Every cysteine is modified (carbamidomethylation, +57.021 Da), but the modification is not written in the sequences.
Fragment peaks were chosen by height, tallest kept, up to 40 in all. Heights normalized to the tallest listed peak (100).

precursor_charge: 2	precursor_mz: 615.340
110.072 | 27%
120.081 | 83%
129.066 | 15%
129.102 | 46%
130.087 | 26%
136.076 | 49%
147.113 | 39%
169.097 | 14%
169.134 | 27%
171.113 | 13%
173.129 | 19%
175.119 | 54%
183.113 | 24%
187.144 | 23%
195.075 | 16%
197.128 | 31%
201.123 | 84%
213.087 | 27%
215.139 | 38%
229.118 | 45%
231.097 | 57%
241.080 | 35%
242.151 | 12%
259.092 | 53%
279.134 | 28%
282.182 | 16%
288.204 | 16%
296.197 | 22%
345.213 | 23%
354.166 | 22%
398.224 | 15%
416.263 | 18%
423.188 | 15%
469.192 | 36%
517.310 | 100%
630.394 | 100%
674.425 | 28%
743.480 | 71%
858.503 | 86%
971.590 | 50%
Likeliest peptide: EELDLLTQLR
Conf.: 0.99
Modifications: none | Elemental formula: C53H92N14O19 | Theoretical neutral mass: 1228.6663 Da | Intensity explained: 62% | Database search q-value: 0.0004 | Measured neutral mass: 1228.665 Da | Residues the ladder does not order: none
Fragment ions: y1 175.119 | internal LT-28 187.144 | internal LT-18 197.128 | internal LD-28 201.123 | internal LT 215.139 | internal LD 229.118 | a2 231.097 | b2-18 241.080 | internal QL 242.151 | b2 259.092 | y2 288.204 | b3-18 354.166 | y3 416.263 | b4-18 469.192 | y4 517.310 | y5 630.394 | y6 743.480 | y7 858.503 | y8 971.590

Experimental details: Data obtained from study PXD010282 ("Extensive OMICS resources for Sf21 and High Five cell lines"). Species listed for the study: Spodoptera frugiperda and Trichoplusia ni. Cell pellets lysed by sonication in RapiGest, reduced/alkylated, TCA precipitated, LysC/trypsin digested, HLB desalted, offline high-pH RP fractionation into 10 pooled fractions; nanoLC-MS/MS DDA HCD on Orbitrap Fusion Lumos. Digest: trypsin. These are deconvoluted peaks, so an ion of higher charge, the precursor included, can appear at its 1+ m/z.